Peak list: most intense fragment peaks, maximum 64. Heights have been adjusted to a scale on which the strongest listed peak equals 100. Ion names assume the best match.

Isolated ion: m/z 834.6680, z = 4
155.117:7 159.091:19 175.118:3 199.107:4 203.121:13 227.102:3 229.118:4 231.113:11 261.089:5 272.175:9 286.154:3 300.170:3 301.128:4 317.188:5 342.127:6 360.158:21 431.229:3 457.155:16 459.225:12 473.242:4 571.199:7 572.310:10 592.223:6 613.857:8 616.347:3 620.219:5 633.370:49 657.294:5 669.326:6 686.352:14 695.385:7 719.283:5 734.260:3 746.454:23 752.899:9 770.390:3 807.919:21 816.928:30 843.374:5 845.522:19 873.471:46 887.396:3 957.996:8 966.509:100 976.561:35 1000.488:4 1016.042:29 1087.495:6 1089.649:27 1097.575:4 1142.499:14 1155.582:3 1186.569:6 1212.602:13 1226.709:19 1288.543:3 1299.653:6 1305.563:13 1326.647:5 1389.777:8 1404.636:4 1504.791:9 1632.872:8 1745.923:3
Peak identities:
y1 +R: 175.118
y5: 633.370
y5++: 317.188
y6 +L: 746.454
y7 +V: 845.522
y8 +M: 976.561
y9 +L: 1089.649
y10 +H: 1226.709
y10++: 613.857
y11 +Y: 1389.777
y11++: 695.385
y12 +D: 1504.791
y12++: 752.899
y13++ +Q: 816.928
y14 +I: 1745.923
y14++: 873.471
y15++ +W: 966.509
y16++ +V: 1016.042
y17++ +Y: 1097.575
y18+++ +D: 770.390
y19++ +D: 1212.602
b2 +VM: 231.113
b3 +E: 360.158
b4 +V: 459.225
b5 +I: 572.310
b6 +N: 686.352
b10: 1142.499
b11 +Y: 1305.563
b12 +V: 1404.636
y5-NH3: 616.347
y13-H2O++: 807.919
y15-NH3++: 957.996
b6-NH3: 669.326
b11-NH3: 1288.543
a2: 203.121
a4: 431.229
internal PT: 199.107
internal PE: 227.102
internal EV: 229.118
internal ME: 261.089
internal WI-CO: 272.175
internal VW: 286.154
internal WI: 300.170
internal YH: 301.128
internal PED: 342.127
internal PEDD: 457.155
internal MEVI: 473.242
internal PEDDY: 620.219
internal PEDDYV: 719.283
imm. W: 159.091
Proposed peptides:
1) VMEVINPEDDYVWIQDYHLMVLPTFLR (confidence 0.99)
Modifications: none
Precursor mass error: +0.7 ppm
Bond coverage: 21 of 26
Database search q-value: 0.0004

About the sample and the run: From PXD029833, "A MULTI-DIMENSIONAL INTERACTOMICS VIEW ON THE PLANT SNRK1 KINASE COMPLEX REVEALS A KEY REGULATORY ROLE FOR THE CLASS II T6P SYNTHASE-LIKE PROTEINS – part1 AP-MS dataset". The sample was taken from Arabidopsis thaliana. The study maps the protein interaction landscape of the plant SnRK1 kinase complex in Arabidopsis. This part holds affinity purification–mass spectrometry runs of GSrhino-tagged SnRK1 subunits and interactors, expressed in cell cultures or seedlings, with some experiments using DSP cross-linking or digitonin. Proteolysis was carried out with trypsin.